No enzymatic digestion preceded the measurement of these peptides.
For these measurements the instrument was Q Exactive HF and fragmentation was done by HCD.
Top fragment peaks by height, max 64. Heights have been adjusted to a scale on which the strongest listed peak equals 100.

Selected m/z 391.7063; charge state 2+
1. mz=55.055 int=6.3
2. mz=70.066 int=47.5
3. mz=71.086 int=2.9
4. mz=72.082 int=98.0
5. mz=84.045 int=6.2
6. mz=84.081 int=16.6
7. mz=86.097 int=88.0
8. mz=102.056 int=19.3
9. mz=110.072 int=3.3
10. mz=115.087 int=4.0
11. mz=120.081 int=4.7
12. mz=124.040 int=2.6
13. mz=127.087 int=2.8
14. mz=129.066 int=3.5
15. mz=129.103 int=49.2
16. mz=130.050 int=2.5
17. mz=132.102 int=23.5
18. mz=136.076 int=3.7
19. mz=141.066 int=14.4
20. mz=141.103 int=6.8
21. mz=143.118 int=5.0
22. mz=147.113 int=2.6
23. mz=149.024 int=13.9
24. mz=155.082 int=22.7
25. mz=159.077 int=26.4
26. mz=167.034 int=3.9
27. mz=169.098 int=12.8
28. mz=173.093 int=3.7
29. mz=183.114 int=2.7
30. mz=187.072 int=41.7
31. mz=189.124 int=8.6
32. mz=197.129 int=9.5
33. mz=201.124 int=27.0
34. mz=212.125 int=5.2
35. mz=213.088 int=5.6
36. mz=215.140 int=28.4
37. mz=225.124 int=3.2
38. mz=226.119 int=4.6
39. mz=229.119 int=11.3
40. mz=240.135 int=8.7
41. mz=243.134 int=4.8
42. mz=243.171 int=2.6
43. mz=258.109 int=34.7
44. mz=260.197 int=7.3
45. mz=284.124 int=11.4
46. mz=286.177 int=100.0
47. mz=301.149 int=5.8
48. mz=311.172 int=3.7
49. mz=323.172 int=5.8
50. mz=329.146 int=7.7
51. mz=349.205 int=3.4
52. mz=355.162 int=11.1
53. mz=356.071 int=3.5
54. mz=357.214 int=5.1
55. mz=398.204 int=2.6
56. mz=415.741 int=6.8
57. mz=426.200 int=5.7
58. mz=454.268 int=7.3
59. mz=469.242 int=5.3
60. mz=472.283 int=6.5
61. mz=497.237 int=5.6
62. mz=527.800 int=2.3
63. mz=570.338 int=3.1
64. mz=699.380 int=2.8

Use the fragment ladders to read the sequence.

The precursor ion (m/z 391.7063, charge 2+) has a neutral mass of 781.398 Da.

Here is the y series, read from the C-terminus and starting from water plus a proton (19.018):
y1 132.102: +113.084 = L/I
y2 189.124: +57.022 = G
y3 286.177: +97.053 = P
y4 357.214: +71.037 = A
y5 454.268: +97.054 = P
Intact peptide (MH+) less the final y ion: 328.14 = a gap that this step does not resolve

Beginning at a proton (1.007), read the b ions from the N-terminus:
b? 187.072: +186.065 = possibly W, or A + D, or E + G (order not shown)
b? 258.109: +71.037 = A
b? 329.146: +71.037 = A
b? 426.200: +97.054 = P
b? 497.237: +71.037 = A
From the last b ion to the whole peptide (MH+, less water): 267.16 = a gap that this step does not resolve

Combined: <186.065>AAPAPGL. These steps give only the mass of each gap. Read L as L or I.

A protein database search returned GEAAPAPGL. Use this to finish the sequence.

The gap of 186.065 is GE, calculated 186.064.
Peptide mass: 781.397 Da (calculated).

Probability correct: 0.98
Fragment assignments: [(70.066, "P immonium"), (84.045, "E-H2O immonium"), (86.097, "L/I immonium"), (102.056, "E immonium"), (127.087, "internal-PG-CO"), (132.102, "y_1"), (141.103, "internal-AP-CO"), (155.082, "internal-PG"), (159.077, "a_2"), (169.098, "internal-AP"), (187.072, "b_2"), (189.124, "y_2"), (226.119, "internal-APG"), (240.135, "internal-AAP"), (258.109, "b_3"), (286.177, "y_3"), (301.149, "a_4"), (311.172, "internal-AAPA"), (323.172, "internal-PAPG"), (329.146, "b_4"), (357.214, "y_4"), (398.204, "a_5"), (426.200, "b_5"), (454.268, "y_5"), (469.242, "a_6"), (497.237, "b_6")]